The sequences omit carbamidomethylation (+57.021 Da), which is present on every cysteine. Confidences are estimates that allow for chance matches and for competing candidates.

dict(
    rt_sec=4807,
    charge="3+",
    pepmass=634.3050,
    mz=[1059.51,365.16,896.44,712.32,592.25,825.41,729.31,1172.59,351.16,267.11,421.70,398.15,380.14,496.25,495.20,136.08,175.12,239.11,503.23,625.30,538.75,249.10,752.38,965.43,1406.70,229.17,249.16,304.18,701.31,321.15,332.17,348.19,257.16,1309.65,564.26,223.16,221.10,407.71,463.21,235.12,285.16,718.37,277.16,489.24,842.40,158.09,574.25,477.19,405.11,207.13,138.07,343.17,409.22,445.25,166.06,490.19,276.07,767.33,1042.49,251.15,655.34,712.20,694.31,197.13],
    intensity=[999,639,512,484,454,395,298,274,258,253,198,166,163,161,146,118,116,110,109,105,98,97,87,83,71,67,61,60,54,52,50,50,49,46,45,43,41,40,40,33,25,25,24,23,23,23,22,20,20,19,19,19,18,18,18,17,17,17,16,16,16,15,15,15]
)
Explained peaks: y1+ 175.12, y3+ 409.22, y4+ 496.25, y5+ 625.30, y6+ 712.32, y7+ 825.41, y8+ 896.44, y9+ 1059.51, y10+ 1172.59, y11+ 1309.65, y12+ 1406.70, y13++ 752.38, b2+ 267.11, b3+ 398.15, b4+ 495.20, b5+ 592.25, b6+ 729.31, b6++ 365.16, b7+ 842.40, b7++ 421.70, b8++ 503.23, b9++ 538.75, y1-NH3+ 158.09, y2-NH3+ 321.15, y6-H2O+ 694.31, y9-NH3+ 1042.49, b2-H2O+ 249.10, b3-H2O+ 380.14, b4-H2O+ 477.19, b5-H2O+ 574.25, a2+ 239.11, a5+ 564.26, a6+ 701.31, internal PH-CO 207.13, internal HI-CO 223.16, internal PH 235.12, internal IY-CO 249.16, internal HI 251.15, internal IY 277.16, internal PPH 332.17, internal IYA 348.19, internal PPHI 445.25, internal MPPH 463.21, immonium Y 136.08
Peptide: HEMPPHIYAISESAYR
Estimated probability: 99%
Alternatives: none
Modified residues: none
Elemental formula: C85H125N23O25S
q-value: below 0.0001
Taxon: Mus musculus
Neutral mass: 1899.893 Da
Order taken from the database: H1-E2, A14-Y15

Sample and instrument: This sample is of Mus musculus origin. Experimental condition: material: whole brain lysate immunoprecipitate; treatment: anti-Gαo IP, GDP; dose: 100 µM nucleotide; extract: gel plug in-gel tryptic digest. The proteins underwent trypsin digestion. The measurements were made on Q Exactive Plus.